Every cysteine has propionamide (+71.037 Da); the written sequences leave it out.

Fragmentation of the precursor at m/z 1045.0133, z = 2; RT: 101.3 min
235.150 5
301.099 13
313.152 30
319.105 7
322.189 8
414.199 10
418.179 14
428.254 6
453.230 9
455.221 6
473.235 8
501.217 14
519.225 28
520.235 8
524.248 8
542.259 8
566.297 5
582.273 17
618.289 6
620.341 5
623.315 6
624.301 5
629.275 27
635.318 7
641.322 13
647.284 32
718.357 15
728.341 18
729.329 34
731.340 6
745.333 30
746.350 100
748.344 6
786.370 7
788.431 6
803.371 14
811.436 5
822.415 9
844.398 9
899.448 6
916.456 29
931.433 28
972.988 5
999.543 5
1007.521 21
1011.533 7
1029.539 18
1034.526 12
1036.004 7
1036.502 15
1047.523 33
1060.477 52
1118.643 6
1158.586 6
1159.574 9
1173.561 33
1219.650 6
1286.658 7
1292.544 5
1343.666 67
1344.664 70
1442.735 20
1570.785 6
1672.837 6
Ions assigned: [(301.10, "b3-H2O"), (319.11, "b3"), (322.19, "y2"), (418.18, "b4"), (453.23, "y3"), (501.22, "b5-H2O"), (519.23, "b5"), (582.27, "y4"), (629.28, "b6-H2O"), (635.32, "y10-NH3 2+"), (647.28, "b6"), (718.36, "a7"), (728.34, "b7-H2O"), (729.33, "b7-NH3"), (745.33, "y5"), (746.35, "b7"), (803.37, "b8"), (844.40, "y6"), (916.46, "b9"), (931.43, "y7"), (972.99, "y16 2+"), (1011.53, "b10-H2O"), (1029.54, "b10"), (1036.00, "parent-H2O 2+"), (1036.50, "parent-NH3 2+"), (1060.48, "y8"), (1158.59, "b11"), (1173.56, "y9"), (1286.66, "y10"), (1343.67, "y11"), (1344.66, "b13"), (1442.74, "y12"), (1570.79, "y13")]
Proposed sequence: GSCVTQVGLLESVYEMFR (confidence 99%)
Modified residues: only the fixed ones
Molecular formula: C91H145N23O29S2
Calculated mass: 2088.0020 Da
Mass error: +4.8 ppm
Share of listed intensity explained: 74%
Backbone bonds with an ion: 15 of 17
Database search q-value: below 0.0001
Protein match: DNA-dependent protein kinase catalytic subunit (PRKDC, P78527)
Residues: 1789-1806
Species: Homo sapiens
Measured neutral mass: 2088.012 Da
Order not shown by the fragments: G1-S2, F17-R18

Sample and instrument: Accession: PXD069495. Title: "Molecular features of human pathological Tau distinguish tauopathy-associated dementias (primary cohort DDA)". Sample: Homo sapiens. Experimental condition: material: cerebral cortex; clinical group: chronic traumatic encephalopathy; extract: sarkosyl-insoluble fraction. Digestion enzyme: trypsin. Instrument for these spectra: timsTOF Pro.